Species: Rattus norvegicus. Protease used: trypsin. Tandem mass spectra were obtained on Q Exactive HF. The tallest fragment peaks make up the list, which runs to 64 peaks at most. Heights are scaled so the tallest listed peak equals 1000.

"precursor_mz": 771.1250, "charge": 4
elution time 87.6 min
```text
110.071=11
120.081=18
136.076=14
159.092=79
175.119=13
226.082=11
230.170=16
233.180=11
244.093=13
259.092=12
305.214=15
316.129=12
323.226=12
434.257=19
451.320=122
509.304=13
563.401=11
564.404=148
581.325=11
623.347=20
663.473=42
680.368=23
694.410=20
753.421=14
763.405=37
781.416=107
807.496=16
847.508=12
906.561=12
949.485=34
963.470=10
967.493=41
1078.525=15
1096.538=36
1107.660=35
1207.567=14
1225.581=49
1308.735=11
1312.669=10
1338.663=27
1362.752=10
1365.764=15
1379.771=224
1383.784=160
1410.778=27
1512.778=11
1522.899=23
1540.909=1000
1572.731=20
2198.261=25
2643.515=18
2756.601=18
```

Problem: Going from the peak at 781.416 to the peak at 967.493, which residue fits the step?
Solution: Observed 186.077, residue mass 186.079, matched to tryptophan (W).

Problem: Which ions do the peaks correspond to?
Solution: immonium F = 120.081, immonium W = 159.092, tag ion = 305.214, y1 = 451.320, b2 = 509.304, y2 = 564.404, b3 = 623.347, y3 = 663.473, b4 = 680.368, a5 = 753.421, b5-18 = 763.405, b5 = 781.416, y5 = 906.561, b6-18 = 949.485, b6 = 967.493, b7-18 = 1078.525, b7 = 1096.538, b8-18 = 1207.567, b8 = 1225.581, b9 = 1338.663

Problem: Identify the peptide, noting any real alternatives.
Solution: [TMTpro]-GFNGTWEELC[Carbamidomethyl]NSSEMENEVLK[TMTpro] (near certain)

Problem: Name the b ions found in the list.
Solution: b2, b3, b4, b5, b6, b7, b8 and b9.

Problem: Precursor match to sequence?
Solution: Compared with the calculated m/z (771.1252), the error amounts to -0.2 ppm.